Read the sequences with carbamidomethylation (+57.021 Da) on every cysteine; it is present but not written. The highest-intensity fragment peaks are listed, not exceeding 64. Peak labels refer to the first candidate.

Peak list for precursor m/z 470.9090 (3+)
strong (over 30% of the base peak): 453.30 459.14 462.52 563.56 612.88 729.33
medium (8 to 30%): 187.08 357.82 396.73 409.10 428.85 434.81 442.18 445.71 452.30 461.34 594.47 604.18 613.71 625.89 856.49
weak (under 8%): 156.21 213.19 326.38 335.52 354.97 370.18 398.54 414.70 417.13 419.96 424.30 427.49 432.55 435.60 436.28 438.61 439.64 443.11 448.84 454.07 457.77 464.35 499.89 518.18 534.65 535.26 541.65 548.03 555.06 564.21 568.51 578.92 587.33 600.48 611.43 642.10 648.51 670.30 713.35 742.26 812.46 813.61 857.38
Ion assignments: 187.08 b2 | 409.10 y11^3 | 428.85 b8^2 | 442.18 y4 | 443.11 y4 13C | 452.30 y12^3 or a5 | 563.56 y10^2 | 612.88 y11^2 | 742.26 b7 | 856.49 b8 | 857.38 b8 13C
What it could be:
- GEVGHVYNIGTHK, probability 99%
Theoretical neutral mass: 1409.7052 Da
Precursor error: +0.0 ppm
Cleavages seen: 5 of 12
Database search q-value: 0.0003
Neutral mass: 1409.705 Da

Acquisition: The sample was sourced from Ceratopteris richardii. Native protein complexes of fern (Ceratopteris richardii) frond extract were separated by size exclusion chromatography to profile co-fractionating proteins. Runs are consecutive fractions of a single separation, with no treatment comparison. Recorded for this sample: run type: fraction series; material: frond extract; extract: native extract, size exclusion chromatography. The digest was prepared with trypsin. Analysis was carried out on Orbitrap Fusion. Low-resolution MS/MS; allow 0.5 m/z on fragment masses.